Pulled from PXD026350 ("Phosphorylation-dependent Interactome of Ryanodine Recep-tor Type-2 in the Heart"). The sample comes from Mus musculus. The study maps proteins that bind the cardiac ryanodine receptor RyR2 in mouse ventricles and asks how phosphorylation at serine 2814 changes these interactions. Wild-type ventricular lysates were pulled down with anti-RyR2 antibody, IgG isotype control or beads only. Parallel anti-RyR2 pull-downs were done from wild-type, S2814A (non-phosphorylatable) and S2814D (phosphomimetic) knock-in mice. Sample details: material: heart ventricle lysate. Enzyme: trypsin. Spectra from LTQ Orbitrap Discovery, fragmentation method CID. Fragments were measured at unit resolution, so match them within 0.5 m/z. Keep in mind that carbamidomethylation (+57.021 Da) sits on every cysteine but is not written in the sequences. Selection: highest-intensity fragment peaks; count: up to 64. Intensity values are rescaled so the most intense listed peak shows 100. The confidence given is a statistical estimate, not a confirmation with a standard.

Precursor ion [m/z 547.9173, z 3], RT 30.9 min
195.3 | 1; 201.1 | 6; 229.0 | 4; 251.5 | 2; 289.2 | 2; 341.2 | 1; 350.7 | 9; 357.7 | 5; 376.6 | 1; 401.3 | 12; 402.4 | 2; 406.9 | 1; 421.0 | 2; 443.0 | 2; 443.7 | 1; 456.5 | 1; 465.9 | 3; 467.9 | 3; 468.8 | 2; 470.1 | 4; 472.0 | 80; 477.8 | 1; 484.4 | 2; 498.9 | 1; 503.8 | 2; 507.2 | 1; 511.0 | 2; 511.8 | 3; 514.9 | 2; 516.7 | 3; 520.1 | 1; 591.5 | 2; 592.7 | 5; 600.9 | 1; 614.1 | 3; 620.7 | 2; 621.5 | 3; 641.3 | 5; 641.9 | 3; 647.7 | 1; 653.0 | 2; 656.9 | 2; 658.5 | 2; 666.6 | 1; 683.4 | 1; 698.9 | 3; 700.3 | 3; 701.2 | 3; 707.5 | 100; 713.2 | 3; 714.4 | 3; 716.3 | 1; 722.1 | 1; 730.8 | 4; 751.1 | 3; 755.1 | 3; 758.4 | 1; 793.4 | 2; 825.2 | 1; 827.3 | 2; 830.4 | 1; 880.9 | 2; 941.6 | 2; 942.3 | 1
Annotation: 229.0: b2, 350.7: y6^2, 401.3: y3, 402.4: y3 iso1, 472.0: b8^2 or y12^3, 621.5: b11^2, 700.3: y6, 707.5: y12^2
Putative IDs:
1. DLPN[Deamidated]RTEDPSDPER (0.95)
Mods: deamidation on N4; Calculated mass: 1640.7278 Da; Intensity explained: 64%; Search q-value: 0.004; Residues the ladder does not order: D1-L2, P3-D8, P9-D11, P12-R14